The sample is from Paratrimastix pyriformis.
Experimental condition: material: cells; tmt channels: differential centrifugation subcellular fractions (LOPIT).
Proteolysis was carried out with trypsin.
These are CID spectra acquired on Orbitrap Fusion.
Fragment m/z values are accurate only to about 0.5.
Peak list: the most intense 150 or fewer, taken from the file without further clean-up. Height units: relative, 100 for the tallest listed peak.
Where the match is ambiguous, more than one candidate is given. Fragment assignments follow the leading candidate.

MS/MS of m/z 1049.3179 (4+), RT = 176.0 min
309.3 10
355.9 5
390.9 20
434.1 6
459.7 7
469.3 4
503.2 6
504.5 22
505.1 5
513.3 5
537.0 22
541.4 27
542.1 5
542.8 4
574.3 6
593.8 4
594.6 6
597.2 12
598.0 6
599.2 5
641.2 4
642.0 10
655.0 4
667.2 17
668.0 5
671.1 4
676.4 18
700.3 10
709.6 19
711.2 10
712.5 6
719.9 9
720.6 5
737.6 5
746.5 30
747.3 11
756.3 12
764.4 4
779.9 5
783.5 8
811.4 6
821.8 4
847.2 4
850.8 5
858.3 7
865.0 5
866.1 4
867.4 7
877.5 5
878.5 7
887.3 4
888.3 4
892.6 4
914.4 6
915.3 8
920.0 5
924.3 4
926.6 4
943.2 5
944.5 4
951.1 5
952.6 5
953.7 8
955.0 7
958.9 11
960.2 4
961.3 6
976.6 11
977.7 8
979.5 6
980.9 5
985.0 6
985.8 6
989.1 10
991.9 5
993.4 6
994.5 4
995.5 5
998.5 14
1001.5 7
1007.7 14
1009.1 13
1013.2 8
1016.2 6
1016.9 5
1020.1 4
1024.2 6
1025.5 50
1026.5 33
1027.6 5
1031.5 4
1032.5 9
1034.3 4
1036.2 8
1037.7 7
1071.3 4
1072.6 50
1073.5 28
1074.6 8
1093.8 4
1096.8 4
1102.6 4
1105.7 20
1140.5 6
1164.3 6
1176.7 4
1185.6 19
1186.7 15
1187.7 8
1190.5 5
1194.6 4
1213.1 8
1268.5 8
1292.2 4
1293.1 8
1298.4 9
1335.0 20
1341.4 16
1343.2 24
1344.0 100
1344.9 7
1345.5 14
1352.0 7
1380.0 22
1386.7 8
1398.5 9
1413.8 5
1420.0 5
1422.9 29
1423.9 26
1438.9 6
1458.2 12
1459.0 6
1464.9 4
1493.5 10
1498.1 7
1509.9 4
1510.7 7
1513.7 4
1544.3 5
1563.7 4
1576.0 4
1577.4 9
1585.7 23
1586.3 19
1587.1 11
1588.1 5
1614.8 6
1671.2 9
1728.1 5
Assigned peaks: 390.9 is b_6²⁺, 537.0 is y_9²⁺, 541.4 is b_3, 574.3 is y_5, 676.4 is b_13²⁺, 709.6 is b_5, 719.9 is b_14²⁺, 1025.5 is b_9, 1026.5 is b_9 iso1, 1072.6 is y_9, 1073.5 is y_9 iso1, 1185.6 is y_10, 1186.7 is y_10 iso1, 1343.2 is y_25²⁺, 1438.9 is b_14, 1458.2 is y_28²⁺, 1509.9 is b_15, 1510.7 is y_14-H2O, 1585.7 is y_31²⁺
Likeliest peptide: (tmt)-VLVPAASSAPASASAPFLTQLITGSVNGTALPQC(cam)LAQAER (confidence 0.90)
Precursor mass error: +1.6 ppm
Intensity explained: 27%
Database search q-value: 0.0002
Protein: Uroporphyrinogen-III synthase (PAPYR_9545, A0ABQ8UAR6)
Protein positions: 186-225
Taxon: Paratrimastix pyriformis
Precursor neutral mass: 4193.242 Da
Stretches of unproven order: V1-V3, P4-A5, S7-A9, P10-S12, P16-A30, P32-L35, A36-R40